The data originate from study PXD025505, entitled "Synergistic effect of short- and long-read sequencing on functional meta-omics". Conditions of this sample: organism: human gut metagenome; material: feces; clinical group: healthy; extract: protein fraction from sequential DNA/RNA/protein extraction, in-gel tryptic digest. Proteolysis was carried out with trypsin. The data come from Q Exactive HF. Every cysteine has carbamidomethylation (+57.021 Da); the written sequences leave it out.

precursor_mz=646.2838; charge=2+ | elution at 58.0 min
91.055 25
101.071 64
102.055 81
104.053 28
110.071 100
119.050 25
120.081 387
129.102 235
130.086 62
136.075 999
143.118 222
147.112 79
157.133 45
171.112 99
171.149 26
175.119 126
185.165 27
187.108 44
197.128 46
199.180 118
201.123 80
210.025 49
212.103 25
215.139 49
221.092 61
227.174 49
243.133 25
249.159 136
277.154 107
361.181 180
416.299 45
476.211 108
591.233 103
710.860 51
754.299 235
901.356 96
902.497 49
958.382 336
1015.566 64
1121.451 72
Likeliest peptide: GLYGFYDDGER
Estimated probability: 0.99
Matched intensity: 70%
Cleavages seen: 8 of 10
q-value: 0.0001
Measured neutral mass: 1290.553 Da
Fragment assignments:
* 102.055 = immonium E
* 120.081 = immonium F
* 136.075 = immonium Y
* 143.118 = a2
* 171.112 = b2
* 175.119 = y1
* 221.092 = int. YG
* 249.159 = int. LY-CO
* 277.154 = int. LY
* 361.181 = y3
* 476.211 = y4
* 591.233 = y5
* 754.299 = y6
* 901.356 = y7
* 958.382 = y8
* 1121.451 = y9